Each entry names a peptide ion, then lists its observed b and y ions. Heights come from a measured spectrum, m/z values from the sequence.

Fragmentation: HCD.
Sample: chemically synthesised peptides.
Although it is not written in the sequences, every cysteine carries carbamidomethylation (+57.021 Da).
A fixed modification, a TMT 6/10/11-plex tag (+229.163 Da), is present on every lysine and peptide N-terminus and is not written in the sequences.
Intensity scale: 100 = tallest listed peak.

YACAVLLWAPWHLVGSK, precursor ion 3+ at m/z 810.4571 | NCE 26
* 576.840 (100%) [y8++]
* 619.398 (64%) [y4]
* 520.329 (62%) [y3]
* 732.482 (46%) [y5]
* 905.987 (44%) [b13++]
* 849.445 (37%) [b12++]
* 1020.575 (37%) [b7]
* 1152.673 (35%) [y8]
* 955.521 (33%) [b14++]
* 435.274 (30%) [y6++]
* 907.491 (30%) [b6]
* 1277.691 (30%) [b9]
* 612.359 (25%) [y9++]
* 794.407 (22%) [b5]
* 869.541 (20%) [y6]
* 463.308 (12%) [y2]
* 1206.654 (12%) [b8]
* 705.398 (11%) [y10++]
* 376.276 (8%) [y1]
* 984.032 (7%) [b15++]
* 695.338 (6%) [b4]
* 761.940 (6%) [y11++]
* 818.482 (5%) [y12++]
* 1055.620 (5%) [y7]
* 1560.823 (5%) [b11]

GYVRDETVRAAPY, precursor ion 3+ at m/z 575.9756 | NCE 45
* 279.134 (100%) [y2]
* 450.255 (51%) [b2]
* 287.192 (23%) [b1]
* 410.729 (21%) [b5++]
* 525.775 (17%) [b7++]
* 475.251 (15%) [b6++]
* 549.323 (15%) [b3]
* 575.309 (11%) [b8++]
* 353.216 (10%) [b4++]
* 182.081 (6%) [y1]
* 777.425 (5%) [y7]
* 350.171 (4%) [y3]
* 906.468 (4%) [y8]
* 1021.495 (4%) [y9]
* 577.309 (3%) [y5]
* 676.378 (3%) [y6]
* 589.302 (1%) [y10++]
* 638.836 (1%) [y11++]

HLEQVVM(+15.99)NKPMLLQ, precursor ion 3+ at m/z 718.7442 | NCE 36
* 369.211 (100%) [b4++]
* 147.076 (46%) [y1]
* 737.414 (46%) [b4]
* 418.745 (40%) [b5++]
* 609.356 (36%) [b3]
* 777.447 (31%) [b9++]
* 836.483 (28%) [b5]
* 367.229 (24%) [b1]
* 260.160 (22%) [y2]
* 601.338 (17%) [y5]
* 480.313 (14%) [b2]
* 891.494 (12%) [b11++]
* 935.551 (10%) [b6]
* 305.182 (8%) [b3++]
* 468.279 (8%) [b6++]
* 709.409 (8%) [y10++]
* 948.036 (6%) [b12++]
* 1072.639 (5%) [y7]
* 373.245 (4%) [y3]
* 958.596 (4%) [y6]
* 1219.674 (4%) [y8]
* 240.660 (3%) [b2++]
* 541.797 (3%) [b7++]
* 659.875 (3%) [y9++]
* 1004.578 (3%) [b13++]
* 1196.630 (3%) [b8]
* 1082.587 (1%) [b7]